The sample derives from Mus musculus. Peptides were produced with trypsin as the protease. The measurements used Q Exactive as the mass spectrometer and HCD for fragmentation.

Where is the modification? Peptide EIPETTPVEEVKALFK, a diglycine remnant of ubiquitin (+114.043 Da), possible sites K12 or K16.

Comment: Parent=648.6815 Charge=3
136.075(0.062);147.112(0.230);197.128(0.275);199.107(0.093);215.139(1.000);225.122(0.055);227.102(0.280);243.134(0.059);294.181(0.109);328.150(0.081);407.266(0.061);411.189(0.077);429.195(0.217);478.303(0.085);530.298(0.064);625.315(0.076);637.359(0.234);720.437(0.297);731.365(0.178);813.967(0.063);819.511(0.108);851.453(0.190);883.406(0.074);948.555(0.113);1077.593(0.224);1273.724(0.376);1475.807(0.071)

What is seen for y1 at 147.112, y2 at 294.181 and y4 at 478.303 fits K12 and does not fit K16. With the modification at K12, the peptide reads EIPETTPVEEVK[+114.0429]ALFK.

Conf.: confident
Ion assignments:
147.112 y1
197.128 int PV
199.107 int TP
215.139 a2
225.122 b2-H2O
227.102 int PE
243.134 b2
294.181 y2
328.150 int PET
407.266 y3
429.195 int PETT
478.303 y4
530.298 y8-H2O²⁺
625.315 int PETTPV
637.359 y10²⁺
720.437 y5
819.511 y6
851.453 y14²⁺
948.555 y7
1077.593 y8
1273.724 y10
1475.807 y12